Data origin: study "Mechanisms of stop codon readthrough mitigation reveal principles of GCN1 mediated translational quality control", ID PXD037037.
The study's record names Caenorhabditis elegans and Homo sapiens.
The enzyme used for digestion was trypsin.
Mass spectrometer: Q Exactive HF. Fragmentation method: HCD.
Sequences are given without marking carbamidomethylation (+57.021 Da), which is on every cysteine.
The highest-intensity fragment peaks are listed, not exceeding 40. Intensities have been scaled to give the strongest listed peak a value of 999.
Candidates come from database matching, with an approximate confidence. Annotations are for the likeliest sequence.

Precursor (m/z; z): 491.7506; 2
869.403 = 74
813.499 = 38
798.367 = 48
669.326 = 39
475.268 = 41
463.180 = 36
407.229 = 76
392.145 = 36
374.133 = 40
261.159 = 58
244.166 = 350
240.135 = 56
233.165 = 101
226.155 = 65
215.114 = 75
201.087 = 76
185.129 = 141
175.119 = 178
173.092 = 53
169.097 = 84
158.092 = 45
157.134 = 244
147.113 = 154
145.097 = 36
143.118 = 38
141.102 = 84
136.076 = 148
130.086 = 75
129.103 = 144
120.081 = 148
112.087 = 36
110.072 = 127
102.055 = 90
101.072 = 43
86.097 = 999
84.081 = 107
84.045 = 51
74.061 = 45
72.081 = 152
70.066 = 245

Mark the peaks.
147.113: y1
244.166: y2
407.229: y3
669.326: y5
798.367: y6
869.403: y7
185.129: b2
129.103: y1-H2O
130.086: y1-NH3
226.155: y2-H2O
157.134: a2
173.092: AE-CO internal
201.087: AE internal
374.133: EFD-H2O internal
392.145: EFD internal
463.180: AEFD internal
70.066: imm. P
84.045: imm. E-H2O
84.081: imm. K-NH3
86.097: imm. L/I
102.055: imm. E
120.081: imm. F
136.076: imm. Y

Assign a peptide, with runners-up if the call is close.
IAEFDYPK - firm

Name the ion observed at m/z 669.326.
That's y5 at m/z 669.326, in other words the last 5 residues (FDYPK), charge 1+.

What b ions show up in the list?
b2.